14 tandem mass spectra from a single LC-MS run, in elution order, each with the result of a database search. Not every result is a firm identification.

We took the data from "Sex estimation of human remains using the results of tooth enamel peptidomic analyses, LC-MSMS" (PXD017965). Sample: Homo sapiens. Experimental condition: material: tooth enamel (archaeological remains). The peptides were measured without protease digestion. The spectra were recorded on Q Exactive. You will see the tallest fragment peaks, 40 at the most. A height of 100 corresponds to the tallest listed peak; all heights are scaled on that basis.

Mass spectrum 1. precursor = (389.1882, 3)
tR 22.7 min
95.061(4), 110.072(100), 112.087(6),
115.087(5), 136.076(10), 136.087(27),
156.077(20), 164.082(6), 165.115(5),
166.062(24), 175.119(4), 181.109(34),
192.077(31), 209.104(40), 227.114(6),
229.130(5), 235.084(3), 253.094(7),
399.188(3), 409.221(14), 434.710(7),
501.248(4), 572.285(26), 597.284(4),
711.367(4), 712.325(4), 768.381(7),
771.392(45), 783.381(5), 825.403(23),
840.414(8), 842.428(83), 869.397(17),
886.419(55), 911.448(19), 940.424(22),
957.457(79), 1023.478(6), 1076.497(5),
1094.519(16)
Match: AHDGGRYYRA
How sure: confident, 99%
Fragment assignments:
mz,ion
110.072,immonium H
112.087,immonium R-NH3
136.076,immonium Y
181.109,a2
209.104,b2
229.130,y2-NH3
253.094,int HD
409.221,y3
572.285,y4
768.381,y6-NH3
825.403,y7-NH3
842.428,y7
940.424,y8-NH3
957.457,y8
1076.497,b9
1094.519,y9

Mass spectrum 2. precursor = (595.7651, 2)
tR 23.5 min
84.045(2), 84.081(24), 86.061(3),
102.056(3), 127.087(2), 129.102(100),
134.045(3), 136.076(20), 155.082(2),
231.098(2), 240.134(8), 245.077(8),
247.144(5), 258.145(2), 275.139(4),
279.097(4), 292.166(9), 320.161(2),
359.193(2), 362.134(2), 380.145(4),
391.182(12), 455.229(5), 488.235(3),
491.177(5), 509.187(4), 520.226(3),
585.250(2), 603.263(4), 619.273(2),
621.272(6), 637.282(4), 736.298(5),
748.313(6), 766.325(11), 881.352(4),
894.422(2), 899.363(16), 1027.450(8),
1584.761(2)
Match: YKYDTEKED
How sure: confident, 99%
Fragment assignments:
mz,ion
84.045,immonium E-H2O
84.081,immonium K-NH3
102.056,immonium E
134.045,y1
136.076,immonium Y
245.077,y2-H2O
275.139,b2-NH3
292.166,b2
359.193,int TEK
362.134,int YDT-H2O
380.145,int YDT
391.182,y3
455.229,b3
488.235,int TEKE
509.187,int YDTE
520.226,y4
603.263,y5-H2O
621.272,y5
736.298,y6
881.352,y7-H2O
899.363,y7
1027.450,y8

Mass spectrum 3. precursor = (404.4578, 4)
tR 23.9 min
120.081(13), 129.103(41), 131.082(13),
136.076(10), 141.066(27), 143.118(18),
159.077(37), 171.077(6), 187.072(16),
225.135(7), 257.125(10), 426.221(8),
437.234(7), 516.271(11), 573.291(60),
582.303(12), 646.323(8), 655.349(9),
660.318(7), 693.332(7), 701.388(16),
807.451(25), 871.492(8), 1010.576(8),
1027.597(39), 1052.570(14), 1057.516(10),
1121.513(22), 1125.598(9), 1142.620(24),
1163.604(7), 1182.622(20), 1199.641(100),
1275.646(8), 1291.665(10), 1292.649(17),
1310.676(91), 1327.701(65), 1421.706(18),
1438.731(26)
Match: TGEQGDRGIKGHRGF
How sure: confident, 99%
Fragment assignments:
mz,ion
120.081,immonium F
131.082,a2
141.066,b2-H2O
159.077,b2
187.072,int GE
516.271,y4
573.291,y5
655.349,y12-H2O²⁺
701.388,y6
871.492,y8
1010.576,y9-NH3
1027.597,y9
1125.598,y10-NH3
1142.620,y10
1182.622,y11-NH3
1199.641,y11
1310.676,y12-NH3
1327.701,y12
1438.731,y13-H2O

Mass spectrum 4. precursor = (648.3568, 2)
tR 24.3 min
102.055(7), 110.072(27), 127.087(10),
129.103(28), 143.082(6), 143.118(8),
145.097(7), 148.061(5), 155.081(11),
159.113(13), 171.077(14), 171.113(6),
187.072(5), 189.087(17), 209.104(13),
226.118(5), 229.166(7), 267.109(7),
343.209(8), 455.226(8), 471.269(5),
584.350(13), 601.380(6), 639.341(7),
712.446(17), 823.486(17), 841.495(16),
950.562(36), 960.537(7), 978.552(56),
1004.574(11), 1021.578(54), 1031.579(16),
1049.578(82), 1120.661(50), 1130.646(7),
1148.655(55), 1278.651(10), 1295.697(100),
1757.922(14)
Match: SVRQLKEHAVE
How sure: confident, 99%
Fragment assignments:
mz,ion
102.055,immonium E
110.072,immonium H
143.118,int AV-CO
148.061,y1
159.113,a2
171.113,int AV
209.104,int HA
267.109,int EH
343.209,b3
455.226,y4
471.269,b4
584.350,b5
712.446,b6
823.486,b7-H2O
841.495,b7
960.537,b8-H2O
978.552,b8
1031.579,b9-H2O
1049.578,b9
1120.661,a10
1130.646,b10-H2O
1148.655,b10

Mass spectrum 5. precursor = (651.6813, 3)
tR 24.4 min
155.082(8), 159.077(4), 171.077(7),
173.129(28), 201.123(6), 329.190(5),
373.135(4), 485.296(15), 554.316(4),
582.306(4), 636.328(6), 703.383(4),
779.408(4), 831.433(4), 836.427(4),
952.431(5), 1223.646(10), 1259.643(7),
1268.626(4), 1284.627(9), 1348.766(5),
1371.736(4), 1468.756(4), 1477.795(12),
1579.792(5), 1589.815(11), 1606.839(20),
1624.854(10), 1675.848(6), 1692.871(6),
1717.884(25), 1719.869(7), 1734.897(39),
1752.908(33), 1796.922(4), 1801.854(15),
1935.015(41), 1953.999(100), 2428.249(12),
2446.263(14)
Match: SLQEETVRKGPAGDRGPR
How sure: possible, 60%
Fragment assignments:
mz,ion
173.129,a2
201.123,b2
329.190,y3
485.296,y4
582.306,y5-H2O
1348.766,y13-H2O
1468.756,b14
1477.795,y14-H2O
1606.839,b15-H2O
1624.854,b15
1734.897,y16-H2O
1752.908,y16

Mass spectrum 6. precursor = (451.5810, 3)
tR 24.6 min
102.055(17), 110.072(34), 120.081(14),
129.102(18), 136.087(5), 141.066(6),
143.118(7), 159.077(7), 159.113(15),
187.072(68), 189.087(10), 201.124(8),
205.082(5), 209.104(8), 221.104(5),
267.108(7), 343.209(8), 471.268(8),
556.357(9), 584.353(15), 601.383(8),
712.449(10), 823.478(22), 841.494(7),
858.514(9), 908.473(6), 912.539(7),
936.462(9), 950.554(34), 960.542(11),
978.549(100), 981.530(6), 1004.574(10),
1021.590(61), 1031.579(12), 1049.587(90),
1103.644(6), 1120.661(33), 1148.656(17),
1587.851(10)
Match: SVRQLKEHAVEG
How sure: confident, 99%
Fragment assignments:
mz,ion
102.055,immonium E
110.072,immonium H
159.113,a2
187.072,y2-H2O
205.082,y2
209.104,int HA
267.108,int EH
343.209,b3
471.268,b4
556.357,a5
584.353,b5
712.449,b6
823.478,b7-H2O
841.494,b7
950.554,a8
960.542,b8-H2O
978.549,b8
1021.590,a9
1031.579,b9-H2O
1049.587,b9
1120.661,a10
1148.656,b10

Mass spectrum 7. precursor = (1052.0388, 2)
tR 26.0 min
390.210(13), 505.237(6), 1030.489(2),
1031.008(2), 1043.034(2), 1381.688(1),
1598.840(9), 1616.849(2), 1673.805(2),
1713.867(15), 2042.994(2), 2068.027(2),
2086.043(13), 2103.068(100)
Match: SVGPAGPRGPAGPSGPAGKDGRTG
How sure: possible, 60%
Fragment assignments:
mz,ion
390.210,y4
505.237,y5
1043.034,precursor-H2O²⁺
1381.688,y16
1598.840,b19
1713.867,b20
2103.068,precursor

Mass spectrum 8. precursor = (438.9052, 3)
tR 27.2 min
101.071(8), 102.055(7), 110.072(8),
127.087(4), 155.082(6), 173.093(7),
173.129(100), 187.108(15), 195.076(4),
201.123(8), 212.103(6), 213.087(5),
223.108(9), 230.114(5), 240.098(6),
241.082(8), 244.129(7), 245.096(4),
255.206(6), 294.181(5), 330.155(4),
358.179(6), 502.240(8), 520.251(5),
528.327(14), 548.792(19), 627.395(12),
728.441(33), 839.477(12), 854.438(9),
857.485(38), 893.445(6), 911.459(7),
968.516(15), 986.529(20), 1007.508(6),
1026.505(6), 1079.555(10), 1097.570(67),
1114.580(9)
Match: SLQEETVRKGPA
How sure: confident, 99%
Fragment assignments:
mz,ion
101.071,immonium Q
102.055,immonium E
127.087,int GP-CO
155.082,int GP
173.129,a2
187.108,y2
201.123,b2
244.129,y3
528.327,y5
548.792,y10-H2O²⁺
627.395,y6
728.441,y7
839.477,y8-H2O
857.485,y8
968.516,y9-H2O
986.529,y9
1114.580,y10

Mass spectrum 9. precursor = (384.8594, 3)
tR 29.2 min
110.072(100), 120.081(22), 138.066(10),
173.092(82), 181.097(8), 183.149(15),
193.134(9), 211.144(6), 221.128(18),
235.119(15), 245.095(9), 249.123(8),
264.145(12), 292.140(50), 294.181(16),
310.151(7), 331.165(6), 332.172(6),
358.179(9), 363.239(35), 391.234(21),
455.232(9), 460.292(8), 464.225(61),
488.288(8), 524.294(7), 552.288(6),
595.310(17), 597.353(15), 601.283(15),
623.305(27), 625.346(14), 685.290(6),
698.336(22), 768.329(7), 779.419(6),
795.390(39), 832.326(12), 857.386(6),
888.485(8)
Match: M[Oxidation]PLPPHPGHPG
How sure: confident, 99%
Fragment assignments:
mz,ion
110.072,immonium H
173.092,y2
181.097,b2-CH4SO
183.149,int PL-CO
211.144,int PL
235.119,int PH
245.095,b2
292.140,y3-H2O
294.181,b3-CH4SO
310.151,y3
332.172,int PPH
358.179,b3
391.234,b4-CH4SO
455.232,b4
464.225,y5
488.288,b5-CH4SO
552.288,b5
601.283,y6
623.305,int PPHPGH
625.346,b6-CH4SO
698.336,y7
779.419,b8-CH4SO
795.390,y8

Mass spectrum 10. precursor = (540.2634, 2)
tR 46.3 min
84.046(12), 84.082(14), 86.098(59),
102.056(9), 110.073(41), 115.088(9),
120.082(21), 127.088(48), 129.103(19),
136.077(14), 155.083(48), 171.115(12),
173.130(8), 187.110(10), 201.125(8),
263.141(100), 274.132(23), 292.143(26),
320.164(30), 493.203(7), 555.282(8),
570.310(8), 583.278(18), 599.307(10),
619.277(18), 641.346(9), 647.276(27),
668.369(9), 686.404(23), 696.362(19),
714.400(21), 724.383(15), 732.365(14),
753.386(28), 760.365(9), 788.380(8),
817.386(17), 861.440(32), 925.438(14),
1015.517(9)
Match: GPHM[Oxidation]AHLGPF
How sure: probable, 90%
Fragment assignments:
mz,ion
86.098,immonium L/I
110.073,immonium H
120.082,immonium F
127.088,a2
155.083,b2
171.115,int LG
263.141,y2
274.132,b3-H2O
292.143,b3
320.164,y3
493.203,int HM[Oxidation]AH
570.310,y5
583.278,b6-CH4SO
619.277,a6
641.346,y6
647.276,b6
696.362,b7-CH4SO
724.383,y7-CH4SO
732.365,a7
753.386,b8-CH4SO
760.365,b7
788.380,y7
817.386,b8
861.440,y8-CH4SO
925.438,y8

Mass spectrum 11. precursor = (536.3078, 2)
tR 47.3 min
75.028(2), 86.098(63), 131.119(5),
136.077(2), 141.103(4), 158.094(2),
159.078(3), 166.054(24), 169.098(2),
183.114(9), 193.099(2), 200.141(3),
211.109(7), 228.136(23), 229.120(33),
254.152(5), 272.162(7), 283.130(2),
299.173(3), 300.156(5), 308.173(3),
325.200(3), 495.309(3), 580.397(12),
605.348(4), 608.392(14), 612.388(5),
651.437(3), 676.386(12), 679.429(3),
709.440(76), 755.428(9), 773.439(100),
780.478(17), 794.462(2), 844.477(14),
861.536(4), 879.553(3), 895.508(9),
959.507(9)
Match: LNAPARLGIM[Oxidation]
How sure: probable, 90%
Fragment assignments:
mz,ion
86.098,immonium L/I
141.103,int AP-CO
166.054,y1
169.098,int AP
200.141,a2
211.109,b2-NH3
228.136,b2
272.162,y3-CH4SO
299.173,b3
325.200,int PAR
495.309,int PARLG
605.348,y5
608.392,int PARLGI
612.388,y6-CH4SO
676.386,y6
709.440,y7-CH4SO
773.439,y7
780.478,y8-CH4SO
844.477,y8

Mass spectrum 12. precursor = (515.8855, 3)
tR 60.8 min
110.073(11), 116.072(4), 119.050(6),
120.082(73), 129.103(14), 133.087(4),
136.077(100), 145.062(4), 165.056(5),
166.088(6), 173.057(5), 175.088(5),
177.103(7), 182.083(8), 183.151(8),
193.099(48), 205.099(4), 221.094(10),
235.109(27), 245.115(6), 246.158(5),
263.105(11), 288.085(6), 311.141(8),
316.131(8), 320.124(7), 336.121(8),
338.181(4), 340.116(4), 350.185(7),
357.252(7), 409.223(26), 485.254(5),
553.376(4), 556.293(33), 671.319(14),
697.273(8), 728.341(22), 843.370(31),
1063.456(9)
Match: GYDFGYDGDFYRA
How sure: probable, 90%
Fragment assignments:
mz,ion
120.082,immonium F
136.077,immonium Y
145.062,int DG-CO
173.057,int DG
177.103,int FG-CO
193.099,a2
205.099,int FG
221.094,b2
235.109,int DF-CO
246.158,y2
263.105,int DF
288.085,int DGD
311.141,int FY
320.124,int DFG
336.121,b3
409.223,y3
556.293,y4
671.319,y5
728.341,y6
843.370,y7
1063.456,y9

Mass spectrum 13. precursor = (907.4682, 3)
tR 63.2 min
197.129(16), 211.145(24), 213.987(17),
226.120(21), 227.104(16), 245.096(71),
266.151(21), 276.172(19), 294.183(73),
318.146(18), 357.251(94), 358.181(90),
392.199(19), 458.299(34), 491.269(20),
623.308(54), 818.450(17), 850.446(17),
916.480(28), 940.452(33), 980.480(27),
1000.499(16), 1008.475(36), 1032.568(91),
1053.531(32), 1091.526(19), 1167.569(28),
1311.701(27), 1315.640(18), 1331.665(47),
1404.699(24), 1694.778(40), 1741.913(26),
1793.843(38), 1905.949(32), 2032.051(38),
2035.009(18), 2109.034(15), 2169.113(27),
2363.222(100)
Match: M[Oxidation]PLPPHPGHPGYINFSYEVLTPLK
How sure: probable, 90%
Fragment assignments:
mz,ion
211.145,int PL
245.096,b2
294.183,b3-CH4SO
318.146,int PGY
357.251,y3
358.181,b3
458.299,y4
623.308,int PPHPGH
916.480,b9-CH4SO
980.480,b9
1032.568,y9-NH3
2032.051,y18
2169.113,y19
2363.222,y21

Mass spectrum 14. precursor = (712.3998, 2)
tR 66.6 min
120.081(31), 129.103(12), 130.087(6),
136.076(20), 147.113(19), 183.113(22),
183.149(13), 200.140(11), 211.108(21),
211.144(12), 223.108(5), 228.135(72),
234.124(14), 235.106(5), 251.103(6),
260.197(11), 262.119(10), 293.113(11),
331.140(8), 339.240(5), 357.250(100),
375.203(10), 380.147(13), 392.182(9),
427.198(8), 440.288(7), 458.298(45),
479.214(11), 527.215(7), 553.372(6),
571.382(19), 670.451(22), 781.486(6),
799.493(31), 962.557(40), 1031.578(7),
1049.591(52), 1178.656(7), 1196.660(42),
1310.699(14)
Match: INFSYEVLTPLK
How sure: confident, 99%
Fragment assignments:
mz,ion
120.081,immonium F
129.103,y1-H2O
130.087,y1-NH3
136.076,immonium Y
147.113,y1
183.149,int PL-CO
200.140,a2
211.108,b2-NH3
211.144,int PL
223.108,int SY-CO
228.135,b2
234.124,int NF-CO
235.106,int FS
251.103,int SY
260.197,y2
262.119,int NF
293.113,int YE
339.240,y3-H2O
357.250,y3
375.203,b3
380.147,int SYE
392.182,int YEV
440.288,y4-H2O
458.298,y4
479.214,int SYEV
527.215,int FSYE
553.372,y5-H2O
571.382,y5
670.451,y6
781.486,y7-H2O
799.493,y7
962.557,y8
1031.578,y9-H2O
1049.591,y9
1178.656,y10-H2O
1196.660,y10
1310.699,y11